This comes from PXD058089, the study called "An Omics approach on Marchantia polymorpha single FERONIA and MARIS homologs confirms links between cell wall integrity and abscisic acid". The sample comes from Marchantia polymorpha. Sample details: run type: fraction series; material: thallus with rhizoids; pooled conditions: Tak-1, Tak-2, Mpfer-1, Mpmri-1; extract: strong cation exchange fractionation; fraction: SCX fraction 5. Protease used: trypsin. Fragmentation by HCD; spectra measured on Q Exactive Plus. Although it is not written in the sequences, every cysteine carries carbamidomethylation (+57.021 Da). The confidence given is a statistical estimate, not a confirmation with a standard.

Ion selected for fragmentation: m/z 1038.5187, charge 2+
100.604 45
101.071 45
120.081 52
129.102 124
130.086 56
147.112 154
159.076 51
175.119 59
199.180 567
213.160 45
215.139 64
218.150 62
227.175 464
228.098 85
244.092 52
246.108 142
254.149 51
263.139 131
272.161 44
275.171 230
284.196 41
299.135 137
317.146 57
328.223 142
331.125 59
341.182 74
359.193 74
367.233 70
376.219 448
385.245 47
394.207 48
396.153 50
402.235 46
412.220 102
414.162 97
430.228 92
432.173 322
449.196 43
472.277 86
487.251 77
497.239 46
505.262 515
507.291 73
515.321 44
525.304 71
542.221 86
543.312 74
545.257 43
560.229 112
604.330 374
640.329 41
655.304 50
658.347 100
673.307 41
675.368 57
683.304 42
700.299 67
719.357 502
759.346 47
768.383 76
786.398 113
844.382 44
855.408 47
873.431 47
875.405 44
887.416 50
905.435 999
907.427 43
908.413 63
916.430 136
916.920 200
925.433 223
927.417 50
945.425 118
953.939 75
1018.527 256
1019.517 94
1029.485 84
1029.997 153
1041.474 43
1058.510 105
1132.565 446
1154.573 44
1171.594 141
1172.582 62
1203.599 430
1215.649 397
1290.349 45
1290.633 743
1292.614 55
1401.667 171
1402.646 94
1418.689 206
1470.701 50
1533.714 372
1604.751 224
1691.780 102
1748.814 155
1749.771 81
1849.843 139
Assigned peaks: y1 (147.11), y2 (218.15), y3 (275.17), y4 (376.22), y5 (505.26), y6 (604.33), y7 (719.36), y8 (905.44), y9 (1018.53), y10 (1132.57), y11 (1203.60), y12 (1290.63), y13 (1418.69), y14 (1533.71), y15 (1604.75), y16 (1691.78), y17 (1748.81), y18 (1849.84), y18++ (925.43), b2 (227.18), b3 (328.22), b4 (385.25), b5 (472.28), b6 (543.31), b8 (786.40), b9 (873.43), b11 (1058.51), b12 (1171.59), y1-H2O (129.10), y1-NH3 (130.09), y4-NH3 (359.19), y5-H2O (487.25), y13-NH3 (1401.67), y18-H2O++ (916.43), y18-NH3++ (916.92), b4-H2O (367.23), b6-H2O (525.30), b7-H2O (640.33), b8-H2O (768.38), b11-NH3 (1041.47), b12-NH3 (1154.57), a2 (199.18), a6 (515.32), prec-NH3++ (1030.00), int TG (159.08), int IT (215.14), int TGS-H2O (228.10), int DQ (244.09), int TGS (246.11), int ITG-H2O (254.15), int ITG (272.16), int TGSA (317.15), int DQS (331.13), imm(Q) (101.07)
ID: LITGSADQSANIWDVETGAK, probability 0.99
Molecular formula: C89H142N24O33 | Mass error: +2.8 ppm | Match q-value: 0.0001 | Source protein: Eukaryotic translation initiation factor 3 subunit I (AXG93_4022s1010, A0A176VZ51) | Species: Marchantia polymorpha | Residues whose order the peaks leave open: none